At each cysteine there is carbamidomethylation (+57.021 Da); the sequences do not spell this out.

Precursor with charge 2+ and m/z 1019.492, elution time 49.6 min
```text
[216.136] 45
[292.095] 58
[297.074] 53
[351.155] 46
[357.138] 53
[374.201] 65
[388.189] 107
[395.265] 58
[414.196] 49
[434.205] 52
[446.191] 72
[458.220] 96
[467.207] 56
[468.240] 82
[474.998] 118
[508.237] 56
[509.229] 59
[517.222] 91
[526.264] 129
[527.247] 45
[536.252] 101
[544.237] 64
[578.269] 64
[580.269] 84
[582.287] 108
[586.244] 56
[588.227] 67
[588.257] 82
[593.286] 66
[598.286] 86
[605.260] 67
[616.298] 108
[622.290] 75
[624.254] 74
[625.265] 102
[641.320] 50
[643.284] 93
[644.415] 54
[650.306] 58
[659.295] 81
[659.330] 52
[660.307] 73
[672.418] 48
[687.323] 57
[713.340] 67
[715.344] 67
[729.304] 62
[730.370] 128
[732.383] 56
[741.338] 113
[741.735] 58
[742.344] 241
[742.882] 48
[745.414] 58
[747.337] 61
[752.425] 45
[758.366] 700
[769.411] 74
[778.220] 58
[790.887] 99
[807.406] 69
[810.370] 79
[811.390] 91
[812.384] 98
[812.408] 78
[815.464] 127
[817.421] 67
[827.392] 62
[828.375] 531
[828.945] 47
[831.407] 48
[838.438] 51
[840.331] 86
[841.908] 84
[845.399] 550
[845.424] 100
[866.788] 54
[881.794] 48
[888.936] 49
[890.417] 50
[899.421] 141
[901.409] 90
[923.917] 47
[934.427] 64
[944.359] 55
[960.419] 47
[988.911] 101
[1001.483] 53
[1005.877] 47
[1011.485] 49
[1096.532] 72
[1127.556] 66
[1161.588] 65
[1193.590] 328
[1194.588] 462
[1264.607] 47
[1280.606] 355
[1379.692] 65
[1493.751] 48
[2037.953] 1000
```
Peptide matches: {"AAVDTSNVSPPSTQTGGYASK": "probable"}
PTMs: none
Calculated monoisotopic mass: 2036.9651 Da
Matched intensity: 40%
Bond coverage: 9 of 20
From protein: Protein lsd90 (lsd90, A9ZLL8)
Location: 91-111
Taxon: Schizosaccharomyces pombe
Matched peaks:
ion	m/z
y2-H2O	216.14
PSTQ internal	414.20
b5	458.22
y4	468.24
y5-NH3	508.24
b6-H2O	527.25
y6	582.29
b7	659.30
a8	730.37
b8-NH3	741.34
b8	758.37
y16++	790.89
y8	811.39
b9-H2O	827.39
b9-NH3	828.38
b9	845.40
y18-NH3++	890.42
y11	1096.53
y12	1193.59
y12 isotope	1194.59
y13	1280.61
y14	1379.69
y15	1493.75

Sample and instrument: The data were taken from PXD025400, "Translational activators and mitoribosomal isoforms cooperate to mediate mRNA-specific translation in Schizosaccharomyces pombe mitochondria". Organism(s): Schizosaccharomyces pombe 927. Anti-cMyc immunoprecipitation from mitochondria (Mg2+), short SDS-PAGE migration, Coomassie staining, in-gel trypsin digestion; nanoElute C18 Aurora column 100 min gradient, timsTOF Pro PASEF DDA, m/z 100-1700. Sample conditions: material: mitochondria; extract: anti-cMyc immunoprecipitate. Proteolysis was carried out with trypsin. The instrument used was timsTOF Pro.